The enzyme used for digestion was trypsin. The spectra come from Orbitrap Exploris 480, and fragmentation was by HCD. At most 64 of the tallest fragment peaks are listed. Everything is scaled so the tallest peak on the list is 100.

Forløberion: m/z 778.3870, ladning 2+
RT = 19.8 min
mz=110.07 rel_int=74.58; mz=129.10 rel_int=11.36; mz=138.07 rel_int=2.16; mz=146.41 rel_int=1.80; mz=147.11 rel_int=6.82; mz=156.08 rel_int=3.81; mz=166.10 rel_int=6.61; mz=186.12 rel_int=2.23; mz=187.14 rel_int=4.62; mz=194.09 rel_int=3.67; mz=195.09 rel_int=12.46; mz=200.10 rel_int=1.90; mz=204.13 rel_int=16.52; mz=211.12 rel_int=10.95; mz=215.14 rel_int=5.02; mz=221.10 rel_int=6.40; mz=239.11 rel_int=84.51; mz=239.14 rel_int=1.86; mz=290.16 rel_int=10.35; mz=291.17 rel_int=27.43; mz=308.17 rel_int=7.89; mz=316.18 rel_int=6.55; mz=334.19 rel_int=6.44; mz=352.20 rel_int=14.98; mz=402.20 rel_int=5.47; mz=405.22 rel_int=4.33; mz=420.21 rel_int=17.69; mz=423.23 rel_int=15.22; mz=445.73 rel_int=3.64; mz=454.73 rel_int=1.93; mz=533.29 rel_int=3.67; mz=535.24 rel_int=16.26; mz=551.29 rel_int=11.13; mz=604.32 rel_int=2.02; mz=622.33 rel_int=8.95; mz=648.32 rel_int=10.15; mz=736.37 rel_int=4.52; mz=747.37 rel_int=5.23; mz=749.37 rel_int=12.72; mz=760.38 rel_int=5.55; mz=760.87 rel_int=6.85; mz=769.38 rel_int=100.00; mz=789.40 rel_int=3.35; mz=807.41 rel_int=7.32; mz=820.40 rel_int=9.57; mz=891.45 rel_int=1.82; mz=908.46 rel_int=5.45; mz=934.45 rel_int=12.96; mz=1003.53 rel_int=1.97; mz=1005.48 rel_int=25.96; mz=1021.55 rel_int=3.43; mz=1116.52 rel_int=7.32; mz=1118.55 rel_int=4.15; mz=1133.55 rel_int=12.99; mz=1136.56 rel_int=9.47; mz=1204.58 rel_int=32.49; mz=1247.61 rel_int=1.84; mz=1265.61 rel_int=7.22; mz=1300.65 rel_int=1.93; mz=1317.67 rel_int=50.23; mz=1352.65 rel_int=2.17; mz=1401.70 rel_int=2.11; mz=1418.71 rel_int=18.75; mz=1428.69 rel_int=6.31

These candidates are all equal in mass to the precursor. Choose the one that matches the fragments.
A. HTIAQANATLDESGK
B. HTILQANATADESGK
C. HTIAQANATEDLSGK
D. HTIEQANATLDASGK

Answer: A
Ion matches (b and y): 27 for A, 14 for B, 23 for C and 10 for D.

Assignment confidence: 99%
Fragment ions: 769.38 precursor-H2O²⁺, 239.11 b2, 110.07 H immonium, 1317.67 y13, 1204.58 y12, 291.17 y3, 1005.48 y10, 1418.71 y14, 420.21 y4, 204.13 y2, 535.24 y5, 423.23 b4, 352.20 b3, 1133.55 y11, 934.45 y9, 749.37 y7, 129.10 y1-H2O, 551.29 b5, 211.12 a2, 648.32 y6, 820.40 y8, 1136.56 b11, 622.33 b6, 807.41 b8, 1116.52 y11-NH3, 1265.61 b12, 147.11 y1, 334.19 b3-H2O, 221.10 b2-H2O, 402.20 y4-H2O, 908.46 b9, 215.14 int. TI, 187.14 int. TI-CO, 736.37 b7, 405.22 b4-H2O, 1118.55 b11-H2O, 533.29 b5-H2O, 445.73 b9-H2O²⁺, 1021.55 b10, 789.40 b8-H2O, 186.12 y2-H2O, 1352.65 b13, 1401.70 y14-NH3, 604.32 b6-H2O, 1003.53 b10-H2O, 454.73 b9²⁺, 1300.65 y13-NH3, 200.10 int. AQ, 1247.61 b12-H2O